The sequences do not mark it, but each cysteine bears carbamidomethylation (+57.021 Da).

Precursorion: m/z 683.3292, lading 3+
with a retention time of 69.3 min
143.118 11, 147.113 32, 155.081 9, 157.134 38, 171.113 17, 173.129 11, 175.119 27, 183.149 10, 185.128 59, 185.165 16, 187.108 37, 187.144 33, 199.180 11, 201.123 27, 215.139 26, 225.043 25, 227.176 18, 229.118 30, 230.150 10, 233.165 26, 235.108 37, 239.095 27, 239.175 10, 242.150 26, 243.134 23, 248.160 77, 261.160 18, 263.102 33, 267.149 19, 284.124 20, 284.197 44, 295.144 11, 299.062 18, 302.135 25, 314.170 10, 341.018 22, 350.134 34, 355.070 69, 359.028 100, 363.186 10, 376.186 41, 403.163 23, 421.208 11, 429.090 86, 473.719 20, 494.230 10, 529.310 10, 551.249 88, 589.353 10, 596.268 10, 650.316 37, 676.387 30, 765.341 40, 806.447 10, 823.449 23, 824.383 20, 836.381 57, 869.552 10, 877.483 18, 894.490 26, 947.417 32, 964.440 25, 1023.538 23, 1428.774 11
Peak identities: 147.113 [y1]; 187.108 [b2]; 230.150 [y2-H2O]; 248.160 [y2]; 284.124 [b3-H2O]; 302.135 [b3]; 350.134 [int. SDF]; 363.186 [y3]; 376.186 [int. FLD]; 403.163 [int. DVGM]; 473.719 [y9-H2O(2+)]; 494.230 [y4]; 551.249 [y5]; 596.268 [b5]; 650.316 [y6]; 765.341 [y7]; 824.383 [b7]; 836.381 [y8]; 947.417 [y9-NH3]; 964.440 [y9]
Proposed peptides:
1) VSDFFLDFLQADVGMDTK (prob. 99%)
Formula: C93H138N20O30S
Precursor mass error: +2.4 ppm
Bond coverage: 13 of 17
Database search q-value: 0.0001
Species: Aliivibrio salmonicida

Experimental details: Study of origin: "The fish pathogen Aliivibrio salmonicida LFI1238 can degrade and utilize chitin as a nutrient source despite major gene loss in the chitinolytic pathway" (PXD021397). The sample originates from Aliivibrio salmonicida LFI1238. The sample: strain: LFI1238; medium: minimal medium with 1% beta-chitin as sole carbon source; time: mid-exponential phase. Peptides were produced with trypsin as the protease. Spectra from Q Exactive, fragmentation method HCD.